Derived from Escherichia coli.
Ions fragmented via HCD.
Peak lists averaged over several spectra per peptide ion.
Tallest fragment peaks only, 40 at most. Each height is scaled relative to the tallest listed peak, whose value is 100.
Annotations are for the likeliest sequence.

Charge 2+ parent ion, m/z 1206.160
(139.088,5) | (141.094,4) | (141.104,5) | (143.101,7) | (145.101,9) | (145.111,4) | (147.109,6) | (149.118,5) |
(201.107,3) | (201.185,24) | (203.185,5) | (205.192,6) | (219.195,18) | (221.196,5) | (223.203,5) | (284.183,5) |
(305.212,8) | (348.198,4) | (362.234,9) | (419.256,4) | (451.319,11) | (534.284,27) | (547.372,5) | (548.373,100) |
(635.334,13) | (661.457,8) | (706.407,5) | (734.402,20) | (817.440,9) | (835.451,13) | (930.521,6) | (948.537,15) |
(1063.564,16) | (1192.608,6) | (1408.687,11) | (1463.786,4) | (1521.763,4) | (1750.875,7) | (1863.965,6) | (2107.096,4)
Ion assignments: 451.319 [y1]; 548.373 [y2]; 661.457 [y3]; 1463.786 [y10]; 362.234 [b1]; 419.256 [b2]; 534.284 [b3]; 635.334 [b4]; 734.402 [b5]; 835.451 [b6]; 948.537 [b7]; 1063.564 [b8]; 1192.608 [b9]; 1408.687 [b11]; 1521.763 [b12]; 1750.875 [b14]; 1863.965 [b15]; 817.440 [b6-18]; 930.521 [b7-18]; 706.407 [a5]; 305.212 [whole tag]
Interpretation: (+304.21)-GGDTVTLN(+0.98)ETDLTQIPK(+304.21)
Estimated confidence: 99%
Next best: none found
Modifications: an iTRAQ 8-plex tag on the N-terminus, deamidation on N8 and an iTRAQ 8-plex tag on K17
Explained intensity: 70%
Bond coverage: 14 of 16
Protein match: Acid stress chaperone HdeB (hdeB, P0AET2)
Order not fixed by the main ion series: T10-D11, T13-Q14